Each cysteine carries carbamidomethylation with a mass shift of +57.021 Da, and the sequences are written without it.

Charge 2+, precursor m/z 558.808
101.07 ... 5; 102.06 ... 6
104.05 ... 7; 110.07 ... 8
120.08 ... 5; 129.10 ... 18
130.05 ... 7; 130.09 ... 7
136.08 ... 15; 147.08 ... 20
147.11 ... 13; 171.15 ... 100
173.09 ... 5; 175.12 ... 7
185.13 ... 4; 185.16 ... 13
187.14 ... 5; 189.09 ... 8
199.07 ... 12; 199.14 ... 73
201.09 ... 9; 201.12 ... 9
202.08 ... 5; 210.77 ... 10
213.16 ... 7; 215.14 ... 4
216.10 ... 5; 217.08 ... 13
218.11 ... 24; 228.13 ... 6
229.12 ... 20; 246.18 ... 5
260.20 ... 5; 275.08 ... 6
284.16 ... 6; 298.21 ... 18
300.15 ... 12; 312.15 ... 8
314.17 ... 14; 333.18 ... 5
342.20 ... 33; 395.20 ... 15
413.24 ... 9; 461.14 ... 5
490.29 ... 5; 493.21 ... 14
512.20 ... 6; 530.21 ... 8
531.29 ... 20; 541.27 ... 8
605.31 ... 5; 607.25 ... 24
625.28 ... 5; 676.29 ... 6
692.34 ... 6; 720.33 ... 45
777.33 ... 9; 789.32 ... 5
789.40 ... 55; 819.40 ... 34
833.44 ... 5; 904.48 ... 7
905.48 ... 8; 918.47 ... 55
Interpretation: VVVVINCGEK, probability 99%
Intensity explained: 49%
Backbone bonds with an ion: 7 of 9
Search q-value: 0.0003
Protein match: Spectrin alpha chain, non-erythrocytic 1-like (LOC116308157, A0A6P8J9G7)
Ion assignments: 171.15 a2, 199.14 b2, 918.47 y8, 720.33 y6, 819.40 y7, 607.25 y5, 298.21 b3, 129.10 y1-H2O, 493.21 y4, 185.16 internal VI-CO, 147.11 y1, 130.09 y1-NH3, 213.16 internal VI, 102.06 immonium E, 275.08 internal NC, 228.13 internal IN, 333.18 y3, 461.14 internal NCGE

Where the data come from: Organism: Actinia fragacea. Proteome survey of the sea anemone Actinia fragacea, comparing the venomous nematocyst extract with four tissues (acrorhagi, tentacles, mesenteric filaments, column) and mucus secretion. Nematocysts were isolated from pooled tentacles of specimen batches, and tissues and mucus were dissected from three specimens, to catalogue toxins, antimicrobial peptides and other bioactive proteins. Sample conditions: extract: SDT buffer protein extract, trypsin digest. Proteins were proteolysed with trypsin. The mass spectrometer was Q Exactive HF.